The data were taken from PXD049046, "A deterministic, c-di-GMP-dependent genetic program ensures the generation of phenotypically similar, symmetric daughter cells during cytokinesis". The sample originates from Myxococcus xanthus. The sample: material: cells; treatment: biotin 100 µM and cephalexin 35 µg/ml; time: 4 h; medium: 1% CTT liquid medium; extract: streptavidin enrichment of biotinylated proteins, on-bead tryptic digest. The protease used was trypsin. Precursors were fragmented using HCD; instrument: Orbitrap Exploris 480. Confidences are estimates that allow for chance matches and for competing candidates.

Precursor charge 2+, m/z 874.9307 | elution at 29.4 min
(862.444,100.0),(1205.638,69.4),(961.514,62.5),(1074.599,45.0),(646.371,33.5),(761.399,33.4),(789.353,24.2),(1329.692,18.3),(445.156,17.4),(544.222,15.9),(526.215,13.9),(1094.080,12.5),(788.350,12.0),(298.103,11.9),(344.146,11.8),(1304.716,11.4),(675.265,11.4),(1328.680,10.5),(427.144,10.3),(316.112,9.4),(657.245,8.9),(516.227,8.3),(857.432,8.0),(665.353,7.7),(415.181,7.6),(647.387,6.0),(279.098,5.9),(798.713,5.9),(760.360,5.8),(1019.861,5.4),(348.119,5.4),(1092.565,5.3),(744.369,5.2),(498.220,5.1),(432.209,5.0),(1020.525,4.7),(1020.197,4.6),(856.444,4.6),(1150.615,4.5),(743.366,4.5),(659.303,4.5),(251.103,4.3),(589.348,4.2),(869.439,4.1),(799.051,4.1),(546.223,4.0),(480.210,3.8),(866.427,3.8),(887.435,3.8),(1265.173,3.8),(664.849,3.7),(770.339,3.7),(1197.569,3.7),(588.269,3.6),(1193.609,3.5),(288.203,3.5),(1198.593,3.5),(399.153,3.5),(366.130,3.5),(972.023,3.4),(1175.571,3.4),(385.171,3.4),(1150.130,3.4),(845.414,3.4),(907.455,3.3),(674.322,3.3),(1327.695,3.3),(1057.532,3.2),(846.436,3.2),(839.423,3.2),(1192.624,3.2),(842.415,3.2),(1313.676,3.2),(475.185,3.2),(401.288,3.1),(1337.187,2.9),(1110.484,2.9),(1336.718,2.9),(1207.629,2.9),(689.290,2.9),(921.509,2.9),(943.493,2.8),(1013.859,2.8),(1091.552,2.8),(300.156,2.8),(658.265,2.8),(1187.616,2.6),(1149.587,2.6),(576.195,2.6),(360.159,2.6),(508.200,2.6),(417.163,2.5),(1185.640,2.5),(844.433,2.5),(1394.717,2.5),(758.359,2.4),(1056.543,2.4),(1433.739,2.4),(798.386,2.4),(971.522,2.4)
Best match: EADEVMLVTN[+0.9840]GGMLIR, very high, 99%
Modifications: deamidation on N10 | Calculated mass: 1747.8485 Da | Matched intensity: 62% | Backbone bonds with an ion: 11 of 15 | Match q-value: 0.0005
What each peak is: y2 288.20, y3 401.29, y5 589.35, y6 646.37, y7 761.40, y8 862.44, y9 961.51, y10 1074.60, y11 1205.64, y12 1304.72, y13 1433.74, b3 316.11, b4 445.16, b5 544.22, b6 675.27, b7 788.35, y7-NH3 744.37, y8-H2O 844.43, y8-NH3 845.41, b3-H2O 298.10, b4-H2O 427.14, b5-H2O 526.22, b7-H2O 770.34, a4 417.16, a5 516.23, a7 760.36, int DEV 344.15, int EVM 360.16, int ADEV 415.18, int DEVM 475.19